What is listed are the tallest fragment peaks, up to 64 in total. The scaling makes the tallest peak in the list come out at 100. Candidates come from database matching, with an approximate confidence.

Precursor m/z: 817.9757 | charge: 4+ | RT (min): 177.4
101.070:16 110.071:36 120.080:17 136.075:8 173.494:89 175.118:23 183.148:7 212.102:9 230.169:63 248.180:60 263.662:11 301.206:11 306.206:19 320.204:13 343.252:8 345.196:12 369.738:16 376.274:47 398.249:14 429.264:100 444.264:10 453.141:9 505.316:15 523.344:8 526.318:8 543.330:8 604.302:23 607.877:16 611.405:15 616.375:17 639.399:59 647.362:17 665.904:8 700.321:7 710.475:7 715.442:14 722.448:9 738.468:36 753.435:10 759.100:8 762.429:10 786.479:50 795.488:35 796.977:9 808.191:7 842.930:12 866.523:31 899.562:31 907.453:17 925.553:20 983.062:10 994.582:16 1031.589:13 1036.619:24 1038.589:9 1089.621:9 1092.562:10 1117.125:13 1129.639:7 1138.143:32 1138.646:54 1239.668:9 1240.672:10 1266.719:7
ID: (+229.16)-AQPLVGAQPNVDK(+229.16)LVEDHLAVQSLIR
ID confidence: 0.99
Chemical formula: C140[13C]8H248N38[15N]2O42 | Error: +0.9 ppm | Measured neutral mass: 3267.874 Da
Identified fragments: [(101.070, "Q immonium"), (110.071, "H immonium"), (175.118, "y(1)"), (212.102, "internal PN"), (230.169, "intact tag"), (301.206, "b(1)"), (429.264, "b(2)"), (526.318, "b(3)"), (611.405, "a(4)"), (616.375, "y(5)"), (639.399, "b(4)"), (710.475, "a(5)"), (715.442, "y(6)"), (738.468, "b(5)"), (759.100, "y(18)^3"), (786.479, "y(7)"), (795.488, "b(6)"), (866.523, "b(7)"), (899.562, "y(8)"), (925.553, "y(14)^2"), (983.062, "y(15)^2"), (994.582, "b(8)"), (1036.619, "y(9)"), (1089.621, "y(17)^2"), (1117.125, "b(17)^2"), (1129.639, "y(18)-NH3^2"), (1138.143, "y(18)^2"), (1138.646, "y(18)^2+i")]

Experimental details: Sample origin: Sus scrofa domesticus. Experimental condition: strain: Large White; material: myocardial tissue. The proteins were cleaved with trypsin. Run on Orbitrap Fusion, fragmented with HCD.